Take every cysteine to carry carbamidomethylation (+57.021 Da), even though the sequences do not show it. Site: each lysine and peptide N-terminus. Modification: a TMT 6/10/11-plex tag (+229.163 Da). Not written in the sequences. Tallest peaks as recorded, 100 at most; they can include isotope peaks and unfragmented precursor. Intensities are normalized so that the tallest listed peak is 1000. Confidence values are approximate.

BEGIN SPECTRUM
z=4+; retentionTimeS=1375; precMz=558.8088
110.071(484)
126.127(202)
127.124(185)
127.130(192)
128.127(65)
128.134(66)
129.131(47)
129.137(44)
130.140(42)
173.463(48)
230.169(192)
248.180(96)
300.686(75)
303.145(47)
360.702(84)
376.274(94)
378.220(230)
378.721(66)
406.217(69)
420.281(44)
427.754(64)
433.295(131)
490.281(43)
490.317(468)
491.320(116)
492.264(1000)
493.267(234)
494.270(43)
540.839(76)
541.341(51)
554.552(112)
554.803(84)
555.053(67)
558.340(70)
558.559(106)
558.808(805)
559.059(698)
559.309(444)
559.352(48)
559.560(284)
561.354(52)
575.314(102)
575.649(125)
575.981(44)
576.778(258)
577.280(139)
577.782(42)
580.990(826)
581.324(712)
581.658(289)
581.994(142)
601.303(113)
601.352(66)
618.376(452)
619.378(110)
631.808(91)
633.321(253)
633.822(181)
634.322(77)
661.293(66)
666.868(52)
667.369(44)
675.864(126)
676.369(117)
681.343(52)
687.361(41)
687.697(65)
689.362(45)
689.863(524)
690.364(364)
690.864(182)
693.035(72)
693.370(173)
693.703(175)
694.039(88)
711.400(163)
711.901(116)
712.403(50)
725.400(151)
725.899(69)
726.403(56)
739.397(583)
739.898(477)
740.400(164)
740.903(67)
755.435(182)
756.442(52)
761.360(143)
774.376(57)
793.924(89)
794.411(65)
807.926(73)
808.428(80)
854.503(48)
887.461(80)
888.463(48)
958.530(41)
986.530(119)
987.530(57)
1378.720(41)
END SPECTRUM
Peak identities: nothing assigned
Assignment: unassigned
Precursor neutral mass: 2231.206 Da

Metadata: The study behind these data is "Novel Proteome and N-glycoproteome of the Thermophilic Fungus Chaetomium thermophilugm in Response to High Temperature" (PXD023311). The origin of the sample is Thermochaetoides thermophila. Recorded for this sample: strain: CGMCC 3.17990; material: mycelium; medium: CCM medium; time: 3 days growth; temperature: 30, 50 and 55 °C mixed in one TMT set; fraction: 5. enzyme=trypsin. The measurements used Q Exactive Plus as the mass spectrometer and HCD for fragmentation.